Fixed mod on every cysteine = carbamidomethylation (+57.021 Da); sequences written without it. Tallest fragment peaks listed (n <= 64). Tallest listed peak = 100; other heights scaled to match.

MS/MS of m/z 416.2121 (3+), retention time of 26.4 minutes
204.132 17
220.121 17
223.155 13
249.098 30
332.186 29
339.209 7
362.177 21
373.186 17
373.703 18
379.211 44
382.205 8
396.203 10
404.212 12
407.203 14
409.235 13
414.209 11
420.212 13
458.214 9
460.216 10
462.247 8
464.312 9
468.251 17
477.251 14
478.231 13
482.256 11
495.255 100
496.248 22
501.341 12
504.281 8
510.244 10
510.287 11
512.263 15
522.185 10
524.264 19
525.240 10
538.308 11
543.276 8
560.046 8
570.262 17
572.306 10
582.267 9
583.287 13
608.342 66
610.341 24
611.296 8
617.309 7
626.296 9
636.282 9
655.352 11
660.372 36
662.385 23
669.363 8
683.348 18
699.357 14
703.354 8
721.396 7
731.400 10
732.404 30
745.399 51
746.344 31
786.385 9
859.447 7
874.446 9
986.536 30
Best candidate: EMIQHIYQGK, very strong, 99%
Chemical formula: C55H87N15O16S
Calculated monoisotopic mass: 1245.6176 Da
Explained intensity: 32%
Bond coverage: 6 of 9
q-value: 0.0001
Stretches of unproven order: E1-M2, I3-Q4, G9-K10
Fragment ions: 204.132 is y2 | 332.186 is y3 | 373.186 is MIQ internal | 414.209 is HIY internal | 458.214 is b7^2 | 478.231 is y4-NH3 | 495.255 is y4 | 510.244 is MIQH internal | 608.342 is y5 | 745.399 is y6 | 986.536 is y8

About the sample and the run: This one is from Flavobacterium johnsoniae. Experimental condition: medium: CYE medium. Proteins were proteolysed with trypsin. MS/MS acquired on timsTOF Pro.